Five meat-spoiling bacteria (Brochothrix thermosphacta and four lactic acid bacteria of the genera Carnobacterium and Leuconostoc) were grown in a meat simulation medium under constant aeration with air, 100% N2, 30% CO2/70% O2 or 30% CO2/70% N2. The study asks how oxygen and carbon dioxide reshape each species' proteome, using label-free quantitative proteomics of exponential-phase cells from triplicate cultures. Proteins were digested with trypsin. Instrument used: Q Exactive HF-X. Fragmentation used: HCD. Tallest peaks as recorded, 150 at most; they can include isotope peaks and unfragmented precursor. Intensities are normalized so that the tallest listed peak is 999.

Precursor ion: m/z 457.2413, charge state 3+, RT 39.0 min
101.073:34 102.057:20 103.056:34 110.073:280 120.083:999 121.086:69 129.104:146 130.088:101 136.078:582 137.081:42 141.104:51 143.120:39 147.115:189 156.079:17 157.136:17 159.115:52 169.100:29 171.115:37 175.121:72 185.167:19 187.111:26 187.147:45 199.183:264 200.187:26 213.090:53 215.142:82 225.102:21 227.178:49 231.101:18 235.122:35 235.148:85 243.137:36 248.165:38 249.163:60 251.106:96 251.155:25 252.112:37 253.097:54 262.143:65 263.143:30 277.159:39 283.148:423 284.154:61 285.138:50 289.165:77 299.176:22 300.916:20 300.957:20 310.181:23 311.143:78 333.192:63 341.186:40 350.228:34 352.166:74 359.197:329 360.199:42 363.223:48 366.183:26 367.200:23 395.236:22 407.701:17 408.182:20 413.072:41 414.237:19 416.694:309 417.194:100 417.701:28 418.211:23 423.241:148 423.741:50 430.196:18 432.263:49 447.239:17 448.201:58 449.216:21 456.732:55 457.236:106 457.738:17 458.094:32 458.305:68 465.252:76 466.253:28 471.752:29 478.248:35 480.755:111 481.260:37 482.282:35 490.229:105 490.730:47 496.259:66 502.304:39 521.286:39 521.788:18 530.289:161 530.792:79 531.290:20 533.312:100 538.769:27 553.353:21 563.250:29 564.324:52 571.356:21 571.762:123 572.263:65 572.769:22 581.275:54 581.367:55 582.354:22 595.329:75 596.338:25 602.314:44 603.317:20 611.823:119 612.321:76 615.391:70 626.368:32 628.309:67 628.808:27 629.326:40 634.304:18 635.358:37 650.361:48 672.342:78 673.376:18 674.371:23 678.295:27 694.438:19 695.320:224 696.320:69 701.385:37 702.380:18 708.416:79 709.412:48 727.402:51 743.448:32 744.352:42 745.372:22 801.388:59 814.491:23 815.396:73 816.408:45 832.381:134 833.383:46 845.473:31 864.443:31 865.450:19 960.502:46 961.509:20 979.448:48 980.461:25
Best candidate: FYVDHLVHPDK - very strong
Modifications: none; Calculated monoisotopic mass: 1368.6826 Da; Precursor mass error: +14.2 ppm; Share of listed intensity explained: 52%; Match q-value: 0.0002; Residues the ladder does not order: none
Interpreted peaks:
120.083: imm(F)
136.078: imm(Y)
283.148: a2
359.197: y3
110.073: imm(H)
147.115: y1
530.289: y9 2+
423.241: y7 2+
129.104: y1-H2O
611.823: y10 2+
480.755: y8 2+
130.088: y1-NH3
235.148: YV-CO internal
530.792: y9 2+ isotope
708.416: y6
311.143: b2
289.165: y5-H2O 2+
465.252: VDHL internal
612.321: y10 2+ isotope
595.329: y5
352.166: VDH internal
121.086: imm(F) isotope
496.259: y4
262.143: y2
284.154: a2 isotope
253.097: DH internal
213.090: PD internal
423.741: y7 2+ isotope
960.502: y8
137.081: imm(Y) isotope
360.199: y3 isotope
341.186: y3-H2O
521.286: y9-H2O 2+
481.260: y8 2+ isotope
235.122: HP internal
478.248: y4-H2O
845.473: y7
263.143: YV internal
471.752: y8-H2O 2+
466.253: VDHL internal isotope
366.183: DHL internal
251.155: HL internal
596.338: y5 isotope
225.102: DH-CO internal
531.290: y9 2+ 2nd isotope
961.509: y8 isotope
414.237: y7-H2O 2+
521.788: y9-H2O 2+ isotope
Further peaks fit a co-eluting peptide: IIYFHNYENR, 3+, precursor 456.90. Ions: y1 175.121, b2 227.178, y3 418.211, y4 581.275, b5 674.371, y5 695.320, y6 832.381, y7 979.448